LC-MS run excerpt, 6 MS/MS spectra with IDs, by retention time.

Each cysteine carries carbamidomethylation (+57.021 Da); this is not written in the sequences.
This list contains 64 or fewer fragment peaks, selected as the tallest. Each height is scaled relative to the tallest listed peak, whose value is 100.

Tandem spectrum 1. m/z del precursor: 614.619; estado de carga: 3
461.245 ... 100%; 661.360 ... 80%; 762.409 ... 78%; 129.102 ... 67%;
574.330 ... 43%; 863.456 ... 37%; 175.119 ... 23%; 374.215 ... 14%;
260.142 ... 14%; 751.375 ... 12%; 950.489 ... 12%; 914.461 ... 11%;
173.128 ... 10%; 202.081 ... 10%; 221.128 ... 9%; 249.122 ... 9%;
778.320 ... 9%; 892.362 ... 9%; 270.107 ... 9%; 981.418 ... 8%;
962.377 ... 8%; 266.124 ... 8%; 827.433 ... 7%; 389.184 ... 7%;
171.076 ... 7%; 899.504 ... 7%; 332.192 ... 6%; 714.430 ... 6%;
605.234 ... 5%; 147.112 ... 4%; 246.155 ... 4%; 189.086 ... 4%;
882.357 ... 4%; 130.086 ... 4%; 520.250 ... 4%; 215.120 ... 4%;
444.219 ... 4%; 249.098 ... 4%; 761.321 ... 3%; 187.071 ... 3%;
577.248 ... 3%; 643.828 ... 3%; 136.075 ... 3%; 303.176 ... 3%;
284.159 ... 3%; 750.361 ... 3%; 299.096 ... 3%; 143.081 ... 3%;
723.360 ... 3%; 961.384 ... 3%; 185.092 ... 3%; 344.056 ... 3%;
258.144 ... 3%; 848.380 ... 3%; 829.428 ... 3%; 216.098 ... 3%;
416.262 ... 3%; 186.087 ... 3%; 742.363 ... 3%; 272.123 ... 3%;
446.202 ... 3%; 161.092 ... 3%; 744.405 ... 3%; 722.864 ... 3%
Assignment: MKEGMSNNSTTSISQAR
Confidence: near certain
Next best: nothing close
PTMs: none
Fragment annotation:
* 175.12 = y1
* 246.16 = y2
* 374.22 = y3
* 461.25 = y4
* 574.33 = y5
* 661.36 = y6
* 762.41 = y7
* 863.46 = y8
* 950.49 = y9
* 260.14 = b2
* 389.18 = b3
* 446.20 = b4
* 577.25 = b5
* 778.32 = b7
* 892.36 = b8
* 444.22 = y4-NH3
* 961.38 = b9-H2O
* 962.38 = b9-NH3
* 161.09 = int ST-CO
* 171.08 = int ST-H2O
* 187.07 = int EG
* 189.09 = int ST
* 202.08 = int SN
* 216.10 = int SQ
* 258.14 = int KE

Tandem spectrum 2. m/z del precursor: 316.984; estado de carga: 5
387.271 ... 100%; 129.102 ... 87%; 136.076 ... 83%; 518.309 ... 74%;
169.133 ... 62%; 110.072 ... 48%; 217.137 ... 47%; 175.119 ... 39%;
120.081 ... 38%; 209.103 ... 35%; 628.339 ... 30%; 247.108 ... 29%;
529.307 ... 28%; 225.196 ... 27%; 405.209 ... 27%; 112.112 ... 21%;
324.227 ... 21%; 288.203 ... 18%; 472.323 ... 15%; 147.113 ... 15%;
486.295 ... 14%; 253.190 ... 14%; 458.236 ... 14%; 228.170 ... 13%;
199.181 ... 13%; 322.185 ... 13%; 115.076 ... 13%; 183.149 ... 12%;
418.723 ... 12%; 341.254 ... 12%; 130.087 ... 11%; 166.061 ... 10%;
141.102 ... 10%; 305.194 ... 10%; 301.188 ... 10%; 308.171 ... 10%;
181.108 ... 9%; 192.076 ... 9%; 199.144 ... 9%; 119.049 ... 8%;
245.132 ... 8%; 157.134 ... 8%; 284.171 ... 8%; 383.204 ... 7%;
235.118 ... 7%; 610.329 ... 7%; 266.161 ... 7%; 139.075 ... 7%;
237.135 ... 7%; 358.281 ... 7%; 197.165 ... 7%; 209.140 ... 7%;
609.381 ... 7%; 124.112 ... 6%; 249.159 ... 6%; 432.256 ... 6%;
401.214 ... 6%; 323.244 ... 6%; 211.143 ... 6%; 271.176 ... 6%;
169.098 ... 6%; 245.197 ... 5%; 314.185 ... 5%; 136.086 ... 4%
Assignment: KVIQYLAHVASSHK
Confidence: near certain
Next best: nothing close
PTMs: none
Fragment annotation:
* 147.11 = y1
* 284.17 = y2
* 458.24 = y4
* 628.34 = y6
* 383.20 = y7^2
* 418.72 = y8^2
* 228.17 = b2
* 341.25 = b3
* 129.10 = y1-H2O
* 130.09 = y1-NH3
* 266.16 = y2-H2O
* 610.33 = y6-H2O
* 211.14 = b2-NH3
* 323.24 = b3-H2O
* 324.23 = b3-NH3
* 308.17 = int AHV
* 322.19 = int LAH
* 110.07 = immonium H
* 136.08 = immonium Y

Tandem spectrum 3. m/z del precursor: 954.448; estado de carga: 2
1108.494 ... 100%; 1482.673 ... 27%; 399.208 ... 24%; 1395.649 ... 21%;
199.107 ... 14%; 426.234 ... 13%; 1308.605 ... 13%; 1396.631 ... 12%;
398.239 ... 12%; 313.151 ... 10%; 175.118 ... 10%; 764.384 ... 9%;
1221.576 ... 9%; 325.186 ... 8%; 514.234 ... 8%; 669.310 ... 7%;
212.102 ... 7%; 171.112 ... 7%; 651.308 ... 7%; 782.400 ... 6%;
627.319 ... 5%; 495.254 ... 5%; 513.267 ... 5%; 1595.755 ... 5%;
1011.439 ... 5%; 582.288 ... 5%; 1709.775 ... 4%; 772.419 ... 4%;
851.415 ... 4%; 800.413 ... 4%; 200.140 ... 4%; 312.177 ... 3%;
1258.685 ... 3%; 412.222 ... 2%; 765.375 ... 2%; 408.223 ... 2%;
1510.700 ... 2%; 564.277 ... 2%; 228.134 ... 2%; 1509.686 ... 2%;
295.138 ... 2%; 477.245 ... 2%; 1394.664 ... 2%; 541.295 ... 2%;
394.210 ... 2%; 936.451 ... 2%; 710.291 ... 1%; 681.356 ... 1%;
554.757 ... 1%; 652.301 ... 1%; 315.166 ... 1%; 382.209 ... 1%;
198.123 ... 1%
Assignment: TPNLSSSLPCSHLDSHR
Confidence: very likely
Next best: nothing close
PTMs: only the fixed ones
Fragment annotation:
* 175.12 = y1
* 312.18 = y2
* 399.21 = y3
* 514.23 = y4
* 627.32 = y5
* 764.38 = y6
* 851.42 = y7
* 1011.44 = y8
* 1108.49 = y9
* 1221.58 = y10
* 1308.61 = y11
* 1395.65 = y12
* 1482.67 = y13
* 1595.76 = y14
* 199.11 = b2
* 313.15 = b3
* 426.23 = b4
* 513.27 = b5
* 800.41 = b8
* 1394.66 = b13
* 1509.69 = b14
* 295.14 = b3-H2O
* 408.22 = b4-H2O
* 495.25 = b5-H2O
* 582.29 = b6-H2O
* 782.40 = b8-H2O
* 171.11 = a2
* 398.24 = a4
* 772.42 = a8
* 200.14 = int NL-CO
* 212.10 = int PN
* 228.13 = int NL
* 315.17 = int NLS
* 325.19 = int PNL
* 710.29 = int PCSHLD
* 1510.70 = b14+i

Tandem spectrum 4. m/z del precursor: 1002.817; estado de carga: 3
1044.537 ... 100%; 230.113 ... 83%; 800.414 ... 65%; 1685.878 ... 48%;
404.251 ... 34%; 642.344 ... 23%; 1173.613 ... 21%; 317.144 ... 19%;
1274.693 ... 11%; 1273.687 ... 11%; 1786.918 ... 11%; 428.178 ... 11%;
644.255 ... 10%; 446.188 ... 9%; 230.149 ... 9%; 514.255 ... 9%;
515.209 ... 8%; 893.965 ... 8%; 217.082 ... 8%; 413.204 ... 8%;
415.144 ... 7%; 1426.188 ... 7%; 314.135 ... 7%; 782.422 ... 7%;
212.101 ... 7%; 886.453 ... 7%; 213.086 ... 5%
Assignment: TQSESETQESLTPSEVTKPFPPSDASVK
Confidence: very likely
Next best: nothing close
PTMs: none
Fragment annotation:
* 404.25 = y4
* 800.41 = y8
* 1044.54 = y10
* 1273.69 = y12
* 1685.88 = y16
* 1786.92 = y17
* 893.97 = y17^2
* 230.11 = b2
* 317.14 = b3
* 446.19 = b4
* 514.26 = y10-NH3^2
* 212.10 = b2-H2O
* 213.09 = b2-NH3
* 428.18 = b4-H2O
* 515.21 = b5-H2O
* 644.26 = b6-H2O
* 217.08 = int SE
* 230.15 = int TK
* 314.14 = int PSE
* 413.20 = int PSEV
* 642.34 = int PSEVTK
* 1274.69 = y12+i

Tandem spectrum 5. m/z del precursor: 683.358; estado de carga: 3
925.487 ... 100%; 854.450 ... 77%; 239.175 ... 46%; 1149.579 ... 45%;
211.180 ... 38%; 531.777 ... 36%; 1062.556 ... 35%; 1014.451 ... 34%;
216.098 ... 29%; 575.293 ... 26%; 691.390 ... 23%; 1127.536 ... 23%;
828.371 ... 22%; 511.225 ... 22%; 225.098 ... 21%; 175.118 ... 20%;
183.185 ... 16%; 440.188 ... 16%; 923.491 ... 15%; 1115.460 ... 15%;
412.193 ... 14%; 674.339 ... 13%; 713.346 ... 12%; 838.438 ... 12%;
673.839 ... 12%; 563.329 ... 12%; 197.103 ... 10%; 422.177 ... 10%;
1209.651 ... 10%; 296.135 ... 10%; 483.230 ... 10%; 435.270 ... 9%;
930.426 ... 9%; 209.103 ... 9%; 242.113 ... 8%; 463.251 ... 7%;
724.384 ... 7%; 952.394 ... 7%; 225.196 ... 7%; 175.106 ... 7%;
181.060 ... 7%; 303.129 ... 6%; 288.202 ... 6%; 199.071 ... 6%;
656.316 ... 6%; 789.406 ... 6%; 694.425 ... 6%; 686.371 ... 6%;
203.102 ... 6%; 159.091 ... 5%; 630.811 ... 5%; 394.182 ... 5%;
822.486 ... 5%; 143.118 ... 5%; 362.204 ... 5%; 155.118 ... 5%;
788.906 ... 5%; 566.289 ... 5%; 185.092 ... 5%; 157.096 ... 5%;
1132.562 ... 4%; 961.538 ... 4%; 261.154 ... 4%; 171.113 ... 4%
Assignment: TTGIVETHFTFKNLHFR
Confidence: very likely
Next best: nothing close
PTMs: none
Fragment annotation:
* 175.12 = y1
* 686.37 = y5
* 961.54 = y7
* 1209.65 = y9
* 724.38 = y11^2
* 788.91 = y12^2
* 838.44 = y13^2
* 923.49 = y15^2
* 203.10 = b2
* 185.09 = b2-H2O
* 242.11 = b3-H2O
* 175.11 = a2
* 789.41 = y12^2+i

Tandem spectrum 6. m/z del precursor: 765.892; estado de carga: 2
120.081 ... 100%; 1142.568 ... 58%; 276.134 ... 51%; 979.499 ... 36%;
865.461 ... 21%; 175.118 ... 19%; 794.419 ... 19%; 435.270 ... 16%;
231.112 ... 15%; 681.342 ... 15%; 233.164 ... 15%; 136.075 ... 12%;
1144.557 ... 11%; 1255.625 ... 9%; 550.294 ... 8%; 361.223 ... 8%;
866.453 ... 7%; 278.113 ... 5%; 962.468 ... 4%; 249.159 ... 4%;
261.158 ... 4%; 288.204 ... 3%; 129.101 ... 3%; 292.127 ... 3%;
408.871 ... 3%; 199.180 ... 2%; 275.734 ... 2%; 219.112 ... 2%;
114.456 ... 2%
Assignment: GAFIYNALMDFIR
Confidence: near certain
Next best: nothing close
PTMs: none
Fragment annotation:
* 175.12 = y1
* 288.20 = y2
* 435.27 = y3
* 550.29 = y4
* 681.34 = y5
* 794.42 = y6
* 865.46 = y7
* 979.50 = y8
* 1142.57 = y9
* 276.13 = b3
* 962.47 = y8-NH3
* 219.11 = int AF
* 233.16 = int FI-CO
* 261.16 = int FI
* 278.11 = int YN
* 120.08 = immonium F
* 136.08 = immonium Y

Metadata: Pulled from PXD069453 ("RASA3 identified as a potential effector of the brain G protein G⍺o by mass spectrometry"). The biological source of the sample is Mus musculus. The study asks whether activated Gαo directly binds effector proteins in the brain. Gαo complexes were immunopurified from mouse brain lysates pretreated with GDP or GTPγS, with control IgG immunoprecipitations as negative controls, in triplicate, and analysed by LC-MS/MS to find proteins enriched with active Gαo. Experimental condition: material: whole brain lysate immunoprecipitate; treatment: anti-Gαo IP, GDP; dose: 100 µM nucleotide; extract: gel plug in-gel tryptic digest. The proteins underwent trypsin digestion. The mass spectrometer was Q Exactive Plus.